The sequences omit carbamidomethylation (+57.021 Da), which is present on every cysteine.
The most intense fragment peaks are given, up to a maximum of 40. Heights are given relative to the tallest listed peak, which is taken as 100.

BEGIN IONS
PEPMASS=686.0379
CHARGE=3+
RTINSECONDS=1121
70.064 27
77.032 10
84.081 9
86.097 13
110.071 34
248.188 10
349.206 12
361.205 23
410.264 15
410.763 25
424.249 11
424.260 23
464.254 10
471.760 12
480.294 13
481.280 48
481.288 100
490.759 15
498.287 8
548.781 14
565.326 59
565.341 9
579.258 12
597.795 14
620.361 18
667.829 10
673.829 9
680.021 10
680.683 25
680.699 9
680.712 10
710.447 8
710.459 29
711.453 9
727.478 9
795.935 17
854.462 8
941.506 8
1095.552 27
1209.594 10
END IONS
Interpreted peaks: 349.21 (y3 +TTK), 620.36 (y6 +SLA), 1095.55 (y10), 1209.59 (y11 +N), 673.83 (y12^2 +H), 710.46 (b6), 424.26 (b7^2 +H), 481.28 (b8^2 +N), 565.33 (b10^2 +PA), 854.46 (b15^2), 70.06 (immonium P), 84.08 (immonium K-NH3), 86.10 (immonium L/I), 110.07 (immonium H)
Suggested sequence: VRVELLHNPAFCSLATTK, 90%
Error: -0.8 ppm | Bond coverage: 6 of 17 | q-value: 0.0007 | Protein's organism: Homo sapiens | Observed mass: 2055.092 Da

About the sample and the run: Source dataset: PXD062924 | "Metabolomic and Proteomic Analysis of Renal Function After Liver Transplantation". The biological material was derived from Homo sapiens. Sample details: run type: pooled QC; method: iterative MS/MS, 4 µl injection, HSA/immunoglobulin depleted. Proteolytic enzyme: trypsin. Fragmentation: CID.